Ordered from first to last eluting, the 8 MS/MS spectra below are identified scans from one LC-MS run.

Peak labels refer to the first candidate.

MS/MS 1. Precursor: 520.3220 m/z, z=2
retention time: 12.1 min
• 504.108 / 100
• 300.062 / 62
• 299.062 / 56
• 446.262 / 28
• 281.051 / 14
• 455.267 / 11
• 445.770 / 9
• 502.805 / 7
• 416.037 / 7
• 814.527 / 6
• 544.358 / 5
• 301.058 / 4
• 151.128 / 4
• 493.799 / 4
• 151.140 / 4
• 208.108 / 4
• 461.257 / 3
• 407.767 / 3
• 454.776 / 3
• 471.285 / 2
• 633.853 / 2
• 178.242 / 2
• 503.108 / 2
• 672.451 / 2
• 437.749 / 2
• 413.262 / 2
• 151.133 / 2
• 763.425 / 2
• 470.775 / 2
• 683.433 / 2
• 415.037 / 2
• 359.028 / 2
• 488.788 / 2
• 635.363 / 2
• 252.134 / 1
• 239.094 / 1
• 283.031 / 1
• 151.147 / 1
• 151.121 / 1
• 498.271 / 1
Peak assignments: 544.358 (y4) | 672.451 (y5 +K) | 814.527 (y7 +AA) | 407.767 (y7(2+)) | 454.776 (b8(2+)) | 208.108 (b2-18) | 635.363 (b6-17) | 763.425 (b7-17) | 445.770 (b8-18(2+)) | 446.262 (b8-17(2+))
Ranked matches: {"QPAAKRQKL": "99%"}
Modified residues: none; Chemical formula: C45H82N16O12; Matched intensity: 17%; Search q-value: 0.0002; Order not shown by the fragments: Q1-P2, R6-K8

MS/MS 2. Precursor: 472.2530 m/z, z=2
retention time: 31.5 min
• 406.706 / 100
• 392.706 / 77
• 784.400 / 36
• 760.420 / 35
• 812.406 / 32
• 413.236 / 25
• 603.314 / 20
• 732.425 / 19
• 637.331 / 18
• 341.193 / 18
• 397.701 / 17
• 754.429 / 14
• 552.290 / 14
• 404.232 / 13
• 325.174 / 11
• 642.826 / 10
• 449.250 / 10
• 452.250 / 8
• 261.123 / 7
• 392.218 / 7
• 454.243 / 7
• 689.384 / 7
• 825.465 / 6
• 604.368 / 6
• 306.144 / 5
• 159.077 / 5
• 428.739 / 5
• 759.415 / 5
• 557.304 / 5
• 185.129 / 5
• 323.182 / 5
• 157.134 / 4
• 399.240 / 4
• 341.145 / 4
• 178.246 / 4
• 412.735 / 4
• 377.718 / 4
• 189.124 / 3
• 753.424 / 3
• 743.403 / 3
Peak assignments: 392.218 (y3 +PYL) | 603.314 (y6 +PGG) | 759.415 (y7 +R) | 428.739 (y8(2+) +P) | 341.193 (b3 +SPR) | 552.290 (b6 +PGG) | 325.174 (b7(2+) +P) | 812.406 (b8 +Y) | 406.706 (b8(2+)) | 323.182 (b3-18) | 397.701 (b8-18(2+)) | 261.123 (int PY)
Ranked matches: {"SPRPGGPYL": "99%"}
Modified residues: none; Chemical formula: C43H66N12O12; Matched intensity: 41%; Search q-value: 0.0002; Order not shown by the fragments: P4-G6

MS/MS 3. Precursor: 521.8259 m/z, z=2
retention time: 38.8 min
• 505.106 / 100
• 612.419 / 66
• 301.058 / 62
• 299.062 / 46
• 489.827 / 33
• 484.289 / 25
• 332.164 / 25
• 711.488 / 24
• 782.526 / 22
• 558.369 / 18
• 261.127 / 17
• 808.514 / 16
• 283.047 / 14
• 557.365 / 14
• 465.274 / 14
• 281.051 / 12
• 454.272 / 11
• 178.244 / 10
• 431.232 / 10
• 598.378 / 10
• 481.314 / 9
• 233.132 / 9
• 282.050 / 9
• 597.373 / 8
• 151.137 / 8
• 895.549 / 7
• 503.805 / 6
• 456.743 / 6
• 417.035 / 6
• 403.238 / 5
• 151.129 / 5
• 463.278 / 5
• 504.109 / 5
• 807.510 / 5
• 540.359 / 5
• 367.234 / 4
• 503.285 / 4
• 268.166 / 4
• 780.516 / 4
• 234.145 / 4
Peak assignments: 612.419 (y5) | 711.488 (y6 +V) | 782.526 (y7 +A) | 261.127 (b2 +M(+15.99)L) | 332.164 (b3 +A) | 431.232 (b4 +V) | 268.166 (b3-64) | 367.234 (b4-64) | 233.132 (a2) | 403.238 (a4) | 489.827 (prec-64(2+))
Ranked matches: {"M(+15.99)LAVPVRLK": "90%"}
Modified residues: oxidation on M1; Chemical formula: C47H87N13O11S; Matched intensity: 33%; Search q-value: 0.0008; Order not shown by the fragments: M1-L2, P5-K9

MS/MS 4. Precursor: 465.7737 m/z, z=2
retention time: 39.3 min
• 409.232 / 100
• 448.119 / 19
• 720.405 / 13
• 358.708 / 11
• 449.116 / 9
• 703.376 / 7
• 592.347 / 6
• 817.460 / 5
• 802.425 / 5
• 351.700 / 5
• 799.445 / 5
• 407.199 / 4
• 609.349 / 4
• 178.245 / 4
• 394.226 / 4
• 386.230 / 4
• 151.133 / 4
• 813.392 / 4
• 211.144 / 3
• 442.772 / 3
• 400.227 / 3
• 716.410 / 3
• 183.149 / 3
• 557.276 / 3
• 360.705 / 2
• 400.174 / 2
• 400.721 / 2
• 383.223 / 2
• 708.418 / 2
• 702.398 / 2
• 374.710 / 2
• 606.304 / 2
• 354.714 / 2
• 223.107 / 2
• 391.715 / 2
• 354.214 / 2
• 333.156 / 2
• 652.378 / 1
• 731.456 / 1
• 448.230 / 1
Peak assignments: 592.347 (y6) | 720.405 (y7 +Q) | 360.705 (y7(2+)) | 817.460 (y8 +P) | 409.232 (y8(2+)) | 211.144 (b2 +LP) | 652.378 (b7) | 799.445 (b8 +F) | 400.227 (b8(2+)) | 703.376 (y7-17) | 400.721 (y8-17(2+)) | 391.715 (b8-17(2+)) | 183.149 (a2) | 333.156 (int AGGF) | 354.214 (int PQK)
Ranked matches: {"LPQKAGGFL": "99%"}
Modified residues: none; Chemical formula: C44H71N11O11; Matched intensity: 60%; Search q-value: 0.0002; Order not shown by the fragments: K4-G7

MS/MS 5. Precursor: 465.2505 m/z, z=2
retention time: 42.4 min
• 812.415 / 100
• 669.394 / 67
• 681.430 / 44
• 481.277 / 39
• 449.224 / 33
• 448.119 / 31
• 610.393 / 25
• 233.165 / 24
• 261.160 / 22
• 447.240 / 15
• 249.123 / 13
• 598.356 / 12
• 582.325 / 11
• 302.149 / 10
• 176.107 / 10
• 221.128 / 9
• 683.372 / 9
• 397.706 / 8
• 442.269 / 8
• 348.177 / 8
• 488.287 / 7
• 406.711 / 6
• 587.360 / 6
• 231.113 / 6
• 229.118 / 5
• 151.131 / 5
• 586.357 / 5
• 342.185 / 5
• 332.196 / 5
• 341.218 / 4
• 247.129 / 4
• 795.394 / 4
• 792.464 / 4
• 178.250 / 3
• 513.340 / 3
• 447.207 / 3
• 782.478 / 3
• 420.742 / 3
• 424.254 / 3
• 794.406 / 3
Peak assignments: 247.129 (y2 +EV) | 348.177 (y3 +T) | 449.224 (y4 +T) | 481.277 (b5) | 582.325 (b6 +T) | 683.372 (b7 +T) | 812.415 (b8 +E) | 229.118 (y2-18) | 794.406 (b8-18) | 795.394 (b8-17)
Ranked matches: {"APVNVTTEV": "98%"}
Modified residues: none; Chemical formula: C40H68N10O15; Matched intensity: 37%; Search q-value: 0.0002; Order not shown by the fragments: A1-V5

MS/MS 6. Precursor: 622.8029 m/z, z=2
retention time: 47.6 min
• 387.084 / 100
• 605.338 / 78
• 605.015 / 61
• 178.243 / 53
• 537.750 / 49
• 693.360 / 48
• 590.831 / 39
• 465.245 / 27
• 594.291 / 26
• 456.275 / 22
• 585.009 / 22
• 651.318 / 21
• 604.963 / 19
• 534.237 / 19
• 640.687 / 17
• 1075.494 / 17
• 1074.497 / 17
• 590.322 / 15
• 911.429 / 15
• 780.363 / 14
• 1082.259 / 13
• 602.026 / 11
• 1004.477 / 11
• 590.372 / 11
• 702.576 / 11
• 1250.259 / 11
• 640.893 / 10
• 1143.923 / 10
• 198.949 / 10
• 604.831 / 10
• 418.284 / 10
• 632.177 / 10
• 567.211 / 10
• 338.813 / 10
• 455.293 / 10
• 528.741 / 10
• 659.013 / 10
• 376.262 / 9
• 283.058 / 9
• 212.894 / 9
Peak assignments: 465.245 (y4) | 594.291 (y5 +E) | 693.360 (y6 +V) | 911.429 (y8 +SM) | 1074.497 (y9 +Y) | 537.750 (y9(2+)) | 651.318 (b6) | 780.363 (b7 +E) | 528.741 (y9-18(2+)) | 534.237 (b5-18) | 1075.494 (y9 M+1)
Ranked matches: {"AVYSMVEFNGK": "99%"}
Modified residues: none; Chemical formula: C56H85N13O17S; Matched intensity: 30%; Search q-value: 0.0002; Order not shown by the fragments: A1-V2, S4-M5, F8-K11

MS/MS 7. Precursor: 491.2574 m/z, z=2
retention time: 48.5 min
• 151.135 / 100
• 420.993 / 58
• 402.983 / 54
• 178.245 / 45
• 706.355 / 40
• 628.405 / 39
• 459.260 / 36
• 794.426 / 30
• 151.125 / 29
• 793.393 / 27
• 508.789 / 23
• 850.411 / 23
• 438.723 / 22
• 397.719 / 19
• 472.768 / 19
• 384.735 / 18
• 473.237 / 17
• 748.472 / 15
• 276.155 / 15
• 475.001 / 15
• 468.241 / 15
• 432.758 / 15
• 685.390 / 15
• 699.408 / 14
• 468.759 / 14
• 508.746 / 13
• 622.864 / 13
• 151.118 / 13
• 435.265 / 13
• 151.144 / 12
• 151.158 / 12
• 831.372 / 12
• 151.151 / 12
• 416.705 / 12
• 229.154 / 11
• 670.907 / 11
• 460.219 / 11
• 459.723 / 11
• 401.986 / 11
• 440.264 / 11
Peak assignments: 276.155 (y3 +SGL) | 706.355 (b6) | 793.393 (b7 +S) | 850.411 (b8 +G) | 416.705 (b8-18(2+)) | 459.260 (prec-64(2+))
Ranked matches: {"M(+15.99)PKFSVSGL": "90%"}
Modified residues: oxidation on M1; Chemical formula: C44H72N10O13S; Matched intensity: 17%; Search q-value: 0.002; Order not shown by the fragments: M1-V6

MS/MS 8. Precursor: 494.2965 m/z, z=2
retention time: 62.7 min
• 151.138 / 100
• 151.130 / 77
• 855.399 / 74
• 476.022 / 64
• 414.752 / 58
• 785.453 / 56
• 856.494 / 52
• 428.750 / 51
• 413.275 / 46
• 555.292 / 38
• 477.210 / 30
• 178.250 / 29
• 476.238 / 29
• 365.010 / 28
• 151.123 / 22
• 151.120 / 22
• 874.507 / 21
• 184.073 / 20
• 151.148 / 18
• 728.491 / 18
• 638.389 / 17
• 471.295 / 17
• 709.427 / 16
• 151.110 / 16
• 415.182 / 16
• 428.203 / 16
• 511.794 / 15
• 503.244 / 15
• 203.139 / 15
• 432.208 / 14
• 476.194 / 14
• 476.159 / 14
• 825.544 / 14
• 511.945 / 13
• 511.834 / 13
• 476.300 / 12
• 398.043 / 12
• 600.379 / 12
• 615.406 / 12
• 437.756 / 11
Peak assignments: 203.139 (y2 +AL) | 874.507 (y8) | 437.756 (y8(2+)) | 638.389 (b6) | 785.453 (b7 +F) | 856.494 (b8 +A) | 428.750 (b8(2+))
Ranked matches: {"LPKADIFAL": "95%"}
Modified residues: none; Chemical formula: C48H78N10O12; Matched intensity: 20%; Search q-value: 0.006; Order not shown by the fragments: P2-I6

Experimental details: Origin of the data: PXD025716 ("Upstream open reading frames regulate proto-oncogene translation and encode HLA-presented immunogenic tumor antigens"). Organism(s): Homo sapiens. Sample conditions: material: CD34-enriched hematopoietic progenitor cells from mobilized blood; clinical group: benign (no hematological malignancy); extract: HLA class I peptides (W6/32 immunoaffinity); method: nano-LC-MS/MS, Orbitrap Fusion Lumos, CID, positive. Digestion: none; peptides measured without protease treatment. Fragmentation mode: CID.